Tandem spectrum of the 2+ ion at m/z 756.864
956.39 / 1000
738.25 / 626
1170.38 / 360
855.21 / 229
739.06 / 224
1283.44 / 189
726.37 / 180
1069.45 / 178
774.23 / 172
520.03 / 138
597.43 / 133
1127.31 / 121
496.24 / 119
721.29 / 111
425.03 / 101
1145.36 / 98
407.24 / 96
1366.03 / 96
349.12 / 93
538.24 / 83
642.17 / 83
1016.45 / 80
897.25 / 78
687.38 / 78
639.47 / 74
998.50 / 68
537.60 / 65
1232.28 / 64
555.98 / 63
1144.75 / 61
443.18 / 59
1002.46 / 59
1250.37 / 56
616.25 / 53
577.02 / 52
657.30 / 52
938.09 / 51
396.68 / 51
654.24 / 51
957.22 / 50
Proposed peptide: FSFEDISAQNQVK
Confidence: 0.90
PTMs: none
Elemental formula: C67H101N17O23
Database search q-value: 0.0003
Species: Oryza sativa
Residues the ladder does not order: F1-E4, D5-I6, Q9-K13
Fragment assignments: 616.25 [y5], 687.38 [y6], 721.29 [b6-H2O], 774.23 [y7], 897.25 [b8], 1002.46 [y9], 1250.37 [b11-NH3]

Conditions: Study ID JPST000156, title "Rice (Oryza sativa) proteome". The sample was taken from Oryza sativa. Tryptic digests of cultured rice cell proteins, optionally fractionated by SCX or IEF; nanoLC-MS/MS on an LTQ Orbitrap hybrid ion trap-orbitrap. Sample conditions: material: undifferentiated cultured cells; extract: tryptic digest; fraction: IEF fraction 1. Protease used: trypsin. Measured on LTQ Orbitrap. Fragment tolerance: 0.5 m/z.